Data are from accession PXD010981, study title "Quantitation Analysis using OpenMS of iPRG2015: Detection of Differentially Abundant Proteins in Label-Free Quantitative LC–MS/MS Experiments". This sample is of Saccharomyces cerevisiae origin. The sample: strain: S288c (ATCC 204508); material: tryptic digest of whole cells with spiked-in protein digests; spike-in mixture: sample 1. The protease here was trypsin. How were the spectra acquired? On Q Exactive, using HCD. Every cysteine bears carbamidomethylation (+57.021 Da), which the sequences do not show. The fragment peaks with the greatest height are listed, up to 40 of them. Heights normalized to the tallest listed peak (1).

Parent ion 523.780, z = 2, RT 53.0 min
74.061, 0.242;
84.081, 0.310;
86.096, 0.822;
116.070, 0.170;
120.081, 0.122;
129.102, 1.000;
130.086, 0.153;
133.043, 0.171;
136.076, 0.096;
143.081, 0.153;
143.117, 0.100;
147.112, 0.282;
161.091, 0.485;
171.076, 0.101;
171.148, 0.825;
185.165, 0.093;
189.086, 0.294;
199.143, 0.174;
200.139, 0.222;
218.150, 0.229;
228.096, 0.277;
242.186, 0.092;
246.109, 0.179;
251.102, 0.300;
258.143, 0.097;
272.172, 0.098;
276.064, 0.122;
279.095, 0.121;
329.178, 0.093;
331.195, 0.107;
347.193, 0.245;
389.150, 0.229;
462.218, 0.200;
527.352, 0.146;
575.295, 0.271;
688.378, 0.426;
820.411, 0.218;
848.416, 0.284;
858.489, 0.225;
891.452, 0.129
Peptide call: VVCDLIEAK
How sure: 0.99
Lower-ranked matches: none
PTMs: only the fixed ones | Formula: C45H79N11O15S | Calculated mass: 1045.5478 Da | Cleavages seen: 4 of 8 | From protein: Myosin-3 (MYO3, P36006) | Order not fixed by the main ion series: C3-I6
Interpreted peaks: immonium K-NH3 (84.081); immonium L/I (86.096); y1-H2O (129.102); y1-NH3 (130.086); immonium C(cam) (133.043); y1 (147.112); a2 (171.148); b2 (199.143); y2-H2O (200.139); y2 (218.150); y3-H2O (329.178); y3 (347.193); CDL internal (389.150); y7 (848.416)